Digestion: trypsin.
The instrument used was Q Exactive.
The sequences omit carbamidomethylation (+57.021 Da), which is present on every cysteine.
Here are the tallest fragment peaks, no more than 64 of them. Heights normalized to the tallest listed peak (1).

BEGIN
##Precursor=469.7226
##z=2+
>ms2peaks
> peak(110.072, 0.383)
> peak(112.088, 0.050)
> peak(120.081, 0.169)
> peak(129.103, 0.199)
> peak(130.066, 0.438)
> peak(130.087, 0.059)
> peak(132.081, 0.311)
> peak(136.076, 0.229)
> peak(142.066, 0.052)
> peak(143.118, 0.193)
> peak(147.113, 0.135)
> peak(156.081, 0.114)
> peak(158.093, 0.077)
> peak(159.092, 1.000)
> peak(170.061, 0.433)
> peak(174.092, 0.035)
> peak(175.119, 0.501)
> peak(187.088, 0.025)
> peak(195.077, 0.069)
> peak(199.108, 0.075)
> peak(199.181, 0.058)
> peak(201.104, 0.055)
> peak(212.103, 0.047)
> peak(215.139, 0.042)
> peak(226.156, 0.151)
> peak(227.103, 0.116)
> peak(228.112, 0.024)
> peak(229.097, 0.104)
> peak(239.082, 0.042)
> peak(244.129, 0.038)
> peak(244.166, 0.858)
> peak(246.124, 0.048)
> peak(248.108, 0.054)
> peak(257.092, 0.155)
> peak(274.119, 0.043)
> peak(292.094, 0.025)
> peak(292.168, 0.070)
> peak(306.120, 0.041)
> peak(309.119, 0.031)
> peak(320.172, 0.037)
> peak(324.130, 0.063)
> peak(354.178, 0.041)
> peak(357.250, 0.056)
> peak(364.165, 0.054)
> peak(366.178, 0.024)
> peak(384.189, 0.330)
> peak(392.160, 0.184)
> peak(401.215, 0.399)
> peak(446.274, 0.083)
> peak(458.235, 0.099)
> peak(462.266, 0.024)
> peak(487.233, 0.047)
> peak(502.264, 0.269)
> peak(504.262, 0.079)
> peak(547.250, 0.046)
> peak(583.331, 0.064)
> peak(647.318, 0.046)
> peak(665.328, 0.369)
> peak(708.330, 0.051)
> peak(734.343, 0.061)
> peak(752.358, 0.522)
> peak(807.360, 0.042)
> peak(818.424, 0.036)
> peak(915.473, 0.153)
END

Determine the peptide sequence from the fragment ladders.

Neutral mass 937.431 Da (precursor m/z 469.7226, 2+).

Reading from the C-terminal end, the y series starts at water plus a proton (19.018):
y1 175.119: +156.101 = R
y3 401.215: +226.096 = a gap that fits E + P (order open)
y4 502.264: +101.049 = T
y5 665.328: +163.064 = Y
y6 752.358: +87.030 = S
Step from the final y ion to the whole peptide (MH+): 186.08 = W

Combined: WSYT[gap 226.096]R. These steps give only the mass of each gap.

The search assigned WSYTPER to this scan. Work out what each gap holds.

226.096: PE, 226.095 by calculation
Whole peptide: calculated 937.429 Da, measured 937.431.

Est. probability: 99%
What each peak is:
ion	m/z
y1	175.119
y3	401.215
y4	502.264
y5	665.328
y6	752.358
b2	274.119
y1-NH3	158.093
y3-NH3	384.189
y5-H2O	647.318
y6-H2O	734.343
a2	246.124
internal TP	199.108
internal PE	227.103
R-NH3 immonium	112.088
Y immonium	136.076
W immonium	159.092